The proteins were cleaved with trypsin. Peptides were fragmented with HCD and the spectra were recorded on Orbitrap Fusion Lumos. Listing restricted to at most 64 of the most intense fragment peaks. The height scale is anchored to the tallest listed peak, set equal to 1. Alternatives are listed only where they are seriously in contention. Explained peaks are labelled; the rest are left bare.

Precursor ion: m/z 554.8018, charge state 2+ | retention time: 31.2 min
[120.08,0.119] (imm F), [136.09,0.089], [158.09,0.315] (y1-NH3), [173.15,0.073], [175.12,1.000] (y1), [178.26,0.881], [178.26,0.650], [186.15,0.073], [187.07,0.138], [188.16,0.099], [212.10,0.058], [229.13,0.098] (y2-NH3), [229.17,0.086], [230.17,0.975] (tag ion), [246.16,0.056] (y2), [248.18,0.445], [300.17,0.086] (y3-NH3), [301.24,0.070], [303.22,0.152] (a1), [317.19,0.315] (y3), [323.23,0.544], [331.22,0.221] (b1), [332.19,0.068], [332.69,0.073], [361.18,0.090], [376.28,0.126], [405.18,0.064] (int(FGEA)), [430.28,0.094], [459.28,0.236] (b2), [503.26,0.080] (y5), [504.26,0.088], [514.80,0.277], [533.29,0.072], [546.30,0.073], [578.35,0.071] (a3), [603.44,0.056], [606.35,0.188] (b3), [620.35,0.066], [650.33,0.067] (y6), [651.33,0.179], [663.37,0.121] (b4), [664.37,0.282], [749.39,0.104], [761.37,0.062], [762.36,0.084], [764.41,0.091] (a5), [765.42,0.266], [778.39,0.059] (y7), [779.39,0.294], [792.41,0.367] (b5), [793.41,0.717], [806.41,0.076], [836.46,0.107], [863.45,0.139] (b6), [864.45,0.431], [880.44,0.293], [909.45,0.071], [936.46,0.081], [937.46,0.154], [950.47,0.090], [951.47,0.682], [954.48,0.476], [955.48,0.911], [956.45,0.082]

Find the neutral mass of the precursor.
Using (m/z − 1.00728) × 2, the mass is 1107.589 Da.

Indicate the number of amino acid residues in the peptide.
Residue count: 8.

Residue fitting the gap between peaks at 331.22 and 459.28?
A gap of 128.06 fits glutamine (Q), residue mass 128.06.

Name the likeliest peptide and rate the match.
[TMT6plex]-TQFGEAAR
Chance of being right: 99%

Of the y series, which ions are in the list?
y1, y2, y3, y5, y6 and y7.

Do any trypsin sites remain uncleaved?
No missed cleavages.